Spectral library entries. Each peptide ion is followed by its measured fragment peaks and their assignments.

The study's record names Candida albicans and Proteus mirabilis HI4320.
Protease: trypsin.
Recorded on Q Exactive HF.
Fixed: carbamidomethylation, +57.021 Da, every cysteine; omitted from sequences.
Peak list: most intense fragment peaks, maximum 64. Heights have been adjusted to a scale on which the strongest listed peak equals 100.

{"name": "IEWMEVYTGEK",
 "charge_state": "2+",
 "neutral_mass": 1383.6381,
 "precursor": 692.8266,
 "peak_list": [[120.082, 8], [129.067, 5], [129.102, 21, "y1-H2O"], [130.065, 12], [130.087, 11, "y1-NH3"], [132.081, 14], [133.043, 5], [136.076, 25, "imm Y"], [144.081, 6], [147.113, 20, "y1"], [149.071, 10], [157.061, 5], [158.093, 5], [159.092, 100, "imm W"], [169.135, 5], [170.060, 15], [175.119, 15], [183.113, 5], [185.165, 7], [187.087, 5], [197.129, 10], [201.124, 5, "EV-CO internal"], [215.139, 55, "a2"], [218.100, 5], [225.100, 5], [229.119, 7, "EV internal"], [240.136, 7], [243.134, 28, "b2"], [244.166, 8], [258.145, 20, "y2-H2O"], [261.093, 16, "ME internal"], [262.086, 17], [265.118, 7, "YT internal"], [276.155, 6, "y2"], [286.140, 36], [290.132, 10, "WM-CO internal"], [300.157, 5], [301.101, 5], [318.126, 9, "WM internal"], [333.176, 28, "y3"], [341.092, 6], [360.160, 11, "MEV internal"], [385.206, 7], [395.204, 12], [416.219, 6, "y4-H2O"], [429.156, 6, "EWM-H2O internal"], [429.216, 7, "b3"], [430.142, 6], [434.225, 37, "y4"], [447.170, 13, "EWM internal"], [524.249, 5], [579.276, 7, "y5-H2O"], [597.287, 34, "y5"], [696.359, 18, "y6"], [728.334, 18], [807.386, 8, "y7-H2O"], [825.392, 23, "y7"], [871.347, 6], [888.367, 29], [956.440, 20, "y8"], [1001.450, 28], [1010.514, 6], [1100.518, 9], [1142.513, 7, "y9"]]}
Confidence: 0.99

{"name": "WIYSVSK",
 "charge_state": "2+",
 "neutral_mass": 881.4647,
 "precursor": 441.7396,
 "peak_list": [[120.080, 7], [129.102, 44, "y1-H2O"], [130.065, 36], [130.086, 29, "y1-NH3"], [132.081, 61], [136.076, 33, "imm Y"], [141.102, 9], [144.081, 14], [147.112, 35, "y1"], [159.091, 94, "imm W"], [159.106, 7], [159.113, 11, "SV-CO internal"], [170.059, 100], [175.119, 6], [187.086, 33], [187.107, 14, "SV internal"], [200.144, 29], [210.127, 7], [216.134, 22, "y2-H2O"], [216.181, 15], [223.107, 15, "YS-CO internal"], [227.154, 27], [233.091, 10, "YS-H2O internal"], [234.144, 82, "y2"], [248.107, 9], [249.159, 14, "IY-CO internal"], [251.102, 14, "YS internal"], [255.148, 67], [257.162, 5], [272.175, 57, "a2"], [274.138, 9, "SVS internal"], [277.156, 10, "IY internal"], [283.143, 9], [332.159, 14], [333.213, 14, "y3"], [346.175, 16, "IYS-H2O internal"], [364.185, 9, "IYS internal"], [420.243, 27, "y4"], [583.311, 29, "y5"], [696.387, 11, "y6"]]}
Confidence: 0.99

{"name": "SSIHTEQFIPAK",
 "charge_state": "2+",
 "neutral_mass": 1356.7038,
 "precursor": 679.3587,
 "peak_list": [[120.081, 11, "imm F"], [129.102, 14, "y1-H2O"], [130.087, 14, "y1-NH3"], [130.097, 2], [136.076, 4], [141.102, 9, "PA-CO internal"], [147.113, 21, "y1"], [156.114, 4], [157.109, 3], [158.092, 6], [169.097, 8, "PA internal"], [175.072, 2, "b2"], [175.119, 21], [183.150, 2, "IP-CO internal"], [187.108, 3], [200.140, 3, "y2-H2O"], [201.124, 5, "y2-NH3"], [211.144, 2, "IP internal"], [218.150, 17, "y2"], [223.156, 10, "IH-CO internal"], [225.172, 8], [239.115, 3, "HT internal"], [251.151, 5, "IH internal"], [253.166, 3], [258.109, 3, "EQ internal"], [270.192, 2], [271.176, 7], [288.203, 100], [297.194, 2, "y3-H2O"], [315.203, 46, "y3"], [359.158, 4, "TEQ internal"], [361.198, 2], [397.221, 4, "a4"], [422.185, 3], [425.216, 8, "b4"], [428.290, 2, "y4"], [473.248, 12], [496.215, 3, "HTEQ internal"], [506.226, 3, "TEQF internal"], [508.255, 2, "b5-H2O"], [512.320, 4], [526.264, 4, "b5"], [589.329, 2], [615.297, 2], [637.292, 2, "b6-H2O"], [643.284, 4], [655.306, 5, "b6"], [672.333, 2], [756.370, 5], [765.357, 4, "b7-H2O"], [769.425, 4], [783.366, 11, "b7"], [856.445, 3], [912.414, 3, "b8-H2O"], [927.518, 3], [930.435, 7, "b8"], [933.504, 2, "y8"], [981.527, 2], [998.566, 5], [999.557, 4], [1043.523, 2, "b9"], [1053.525, 8], [1070.548, 33], [1089.546, 2]]}
Confidence: 0.99